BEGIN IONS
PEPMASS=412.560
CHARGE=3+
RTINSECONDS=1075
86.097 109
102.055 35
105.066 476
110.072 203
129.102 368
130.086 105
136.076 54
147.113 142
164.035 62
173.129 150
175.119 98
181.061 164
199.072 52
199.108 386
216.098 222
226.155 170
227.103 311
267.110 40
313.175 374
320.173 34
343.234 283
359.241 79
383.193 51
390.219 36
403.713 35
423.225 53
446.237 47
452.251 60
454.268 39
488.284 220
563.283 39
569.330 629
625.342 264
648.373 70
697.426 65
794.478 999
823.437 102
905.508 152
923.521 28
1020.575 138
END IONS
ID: SQPEPKPEPVK 99%
PTMs: none
Molecular formula: C55H90N14O18
Explained intensity: 62%
Cleavages seen: 7 of 10
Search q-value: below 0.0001
Protein: OmpA family protein (FUT82_06060, A0A0B7GTU0)
Residues: 21-31
Order not fixed by the main ion series: S1-Q2, P7-E8, P9-V10
What each peak is: 147.113 (y1), 343.234 (y3), 569.330 (y5), 697.426 (y6), 794.478 (y7), 923.521 (y8), 1020.575 (y9), 216.098 (b2), 129.102 (y1-H2O), 130.086 (y1-NH3), 454.268 (y4-H2O), 905.508 (y8-H2O), 199.072 (b2-NH3), 199.108 (internal-PE-CO), 226.155 (internal-PK), 227.103 (internal-PE), 423.225 (internal-PEPV), 452.251 (internal-PEPK), 648.373 (internal-PKPEPV), 102.055 (Imm-E)

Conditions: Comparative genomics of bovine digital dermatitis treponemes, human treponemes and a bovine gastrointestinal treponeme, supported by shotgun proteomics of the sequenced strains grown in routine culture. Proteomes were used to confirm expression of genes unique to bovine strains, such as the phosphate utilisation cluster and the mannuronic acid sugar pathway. Sample conditions: organism: Treponema phagedenis; material: cell pellet. Proteolytic enzyme: trypsin. Recorded on Q Exactive.